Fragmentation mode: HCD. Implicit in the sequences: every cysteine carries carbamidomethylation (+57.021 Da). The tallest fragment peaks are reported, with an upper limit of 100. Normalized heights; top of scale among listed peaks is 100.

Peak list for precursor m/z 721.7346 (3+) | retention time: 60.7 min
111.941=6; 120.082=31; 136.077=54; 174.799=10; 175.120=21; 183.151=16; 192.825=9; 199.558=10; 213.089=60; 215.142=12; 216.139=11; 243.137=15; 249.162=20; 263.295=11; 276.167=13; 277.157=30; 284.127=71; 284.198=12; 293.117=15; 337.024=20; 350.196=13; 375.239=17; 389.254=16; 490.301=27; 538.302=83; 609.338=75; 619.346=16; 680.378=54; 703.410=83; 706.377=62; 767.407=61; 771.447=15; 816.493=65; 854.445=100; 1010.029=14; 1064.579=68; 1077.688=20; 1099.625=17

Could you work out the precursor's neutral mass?
2162.182 Da, from (m/z − 1.00728) × 3.

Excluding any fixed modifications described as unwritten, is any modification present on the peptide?
No modifications to list.

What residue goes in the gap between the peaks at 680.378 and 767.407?
Spacing 87.029 -> serine (S), residue mass 87.032.

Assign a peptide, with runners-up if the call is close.
YLLAELIPDAPLSSAAYSIR
How sure: 99%
Alternative assignments: n/a

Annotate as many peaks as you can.
136.077 = immonium Y | 175.120 = y1 | 213.089 = internal-PD | 215.142 = internal-EL-28 | 243.137 = internal-EL | 249.162 = a2 | 277.157 = b2 | 284.127 = internal-PDA | 375.239 = y3 | 538.302 = y4 | 609.338 = y5 | 680.378 = y6 | 703.410 = b6 | 767.407 = y7 | 816.493 = b7 | 854.445 = y8 | 1064.579 = y10 | 1099.625 = b10

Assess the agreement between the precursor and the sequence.
Theory gives m/z 721.7281; the error is then +9.1 ppm.